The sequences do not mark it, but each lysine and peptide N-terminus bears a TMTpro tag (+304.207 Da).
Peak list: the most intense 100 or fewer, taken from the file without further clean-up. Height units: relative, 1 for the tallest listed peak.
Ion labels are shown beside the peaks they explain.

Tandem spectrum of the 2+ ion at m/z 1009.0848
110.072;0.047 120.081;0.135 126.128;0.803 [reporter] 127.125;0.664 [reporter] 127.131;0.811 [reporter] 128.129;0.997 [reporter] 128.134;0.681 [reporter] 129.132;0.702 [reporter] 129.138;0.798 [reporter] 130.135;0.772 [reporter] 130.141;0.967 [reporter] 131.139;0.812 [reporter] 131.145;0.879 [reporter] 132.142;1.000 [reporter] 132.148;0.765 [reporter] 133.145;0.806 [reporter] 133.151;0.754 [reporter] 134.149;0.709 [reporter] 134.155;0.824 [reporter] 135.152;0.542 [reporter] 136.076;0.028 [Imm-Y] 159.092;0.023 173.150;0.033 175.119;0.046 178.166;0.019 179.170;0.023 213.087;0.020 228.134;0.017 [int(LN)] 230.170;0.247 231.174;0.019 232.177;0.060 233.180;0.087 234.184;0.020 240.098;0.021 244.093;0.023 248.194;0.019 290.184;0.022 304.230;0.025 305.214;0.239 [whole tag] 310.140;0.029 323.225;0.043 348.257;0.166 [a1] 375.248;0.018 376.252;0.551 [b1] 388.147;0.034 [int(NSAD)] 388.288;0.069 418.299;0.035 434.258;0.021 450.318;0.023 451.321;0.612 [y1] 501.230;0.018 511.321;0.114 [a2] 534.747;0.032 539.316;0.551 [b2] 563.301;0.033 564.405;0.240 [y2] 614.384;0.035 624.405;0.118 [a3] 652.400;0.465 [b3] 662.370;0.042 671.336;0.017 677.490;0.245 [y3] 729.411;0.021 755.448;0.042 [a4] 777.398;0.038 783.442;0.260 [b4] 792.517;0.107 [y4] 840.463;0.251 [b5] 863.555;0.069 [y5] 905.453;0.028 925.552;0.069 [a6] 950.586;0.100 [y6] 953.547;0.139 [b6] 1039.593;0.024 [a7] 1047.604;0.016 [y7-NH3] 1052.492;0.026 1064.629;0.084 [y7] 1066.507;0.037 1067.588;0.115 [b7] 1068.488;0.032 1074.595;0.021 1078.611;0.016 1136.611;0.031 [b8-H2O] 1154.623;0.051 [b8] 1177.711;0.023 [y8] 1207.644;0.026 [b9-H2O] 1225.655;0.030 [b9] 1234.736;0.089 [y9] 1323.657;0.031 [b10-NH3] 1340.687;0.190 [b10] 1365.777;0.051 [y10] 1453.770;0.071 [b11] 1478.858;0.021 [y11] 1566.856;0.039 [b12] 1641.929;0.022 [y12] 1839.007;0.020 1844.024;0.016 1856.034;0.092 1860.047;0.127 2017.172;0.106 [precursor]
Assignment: AYLMGLNSADLLK (confidence 99%)
Calculated mass: 2016.1575 Da
Precursor mass error: -1.2 ppm
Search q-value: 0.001
Observed mass: 2016.155 Da
Termini: one end was not made by the enzyme
Residues the ladder does not order: none

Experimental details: The sample derives from Homo sapiens. The study seeks molecular signatures of myocardial recovery (reverse remodeling) after left ventricular assist device support in heart failure. Paired pre- and post-LVAD myocardial samples from responders and non-responders, plus non-failing control hearts, were profiled by RNA-seq and TMT proteomics and phosphoproteomics, with follow-up in rodent cardiomyocytes and engineered heart tissues. Enzyme: trypsin. Analysis was carried out on Q Exactive HF-X. Fragments with a clear isotope pattern were recalculated as singly charged ions.